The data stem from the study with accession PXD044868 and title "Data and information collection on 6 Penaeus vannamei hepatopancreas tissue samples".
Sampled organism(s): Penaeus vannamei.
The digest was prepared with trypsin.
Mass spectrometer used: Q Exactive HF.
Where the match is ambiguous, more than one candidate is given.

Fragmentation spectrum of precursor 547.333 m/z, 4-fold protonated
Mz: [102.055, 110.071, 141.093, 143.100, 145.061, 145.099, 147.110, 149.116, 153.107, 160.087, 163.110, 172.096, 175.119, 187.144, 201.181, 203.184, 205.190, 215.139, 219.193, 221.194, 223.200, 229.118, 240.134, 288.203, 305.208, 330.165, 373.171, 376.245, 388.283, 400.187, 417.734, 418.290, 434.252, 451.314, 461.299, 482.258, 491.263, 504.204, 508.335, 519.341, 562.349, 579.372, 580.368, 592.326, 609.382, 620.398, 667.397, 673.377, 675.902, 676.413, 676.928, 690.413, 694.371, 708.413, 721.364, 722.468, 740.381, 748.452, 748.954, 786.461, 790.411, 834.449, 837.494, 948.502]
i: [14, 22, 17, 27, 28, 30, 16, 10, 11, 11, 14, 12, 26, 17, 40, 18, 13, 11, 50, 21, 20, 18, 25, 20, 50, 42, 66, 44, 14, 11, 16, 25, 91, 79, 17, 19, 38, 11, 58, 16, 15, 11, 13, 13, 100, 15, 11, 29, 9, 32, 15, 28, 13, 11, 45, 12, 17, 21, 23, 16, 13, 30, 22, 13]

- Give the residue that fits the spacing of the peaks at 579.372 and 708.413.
  Taking the difference yields 129.041, in agreement with glutamate (E), residue mass 129.043.

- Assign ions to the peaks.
  451.31 (y1 +K(+304.21)), 579.37 (y2 +Q), 708.41 (y3 +E), 620.40 (y5++ +K(+304.21)V), 676.93 (y6++ +L), 376.25 (b1 +(+304.21)-A), 592.33 (b3 +SE), 721.36 (b4 +E), 834.45 (b5 +I), 690.41 (b7++ +LK(+304.21)), 562.35 (y2-NH3), 102.06 (imm E), 305.21 (intact tag)

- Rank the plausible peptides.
  (+304.21)-ASEEILK(+304.21)VEQK(+304.21) (99%)

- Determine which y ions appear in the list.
  y1, y2, y3, y5 and y6.

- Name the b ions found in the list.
  b1, b3, b4, b5 and b7.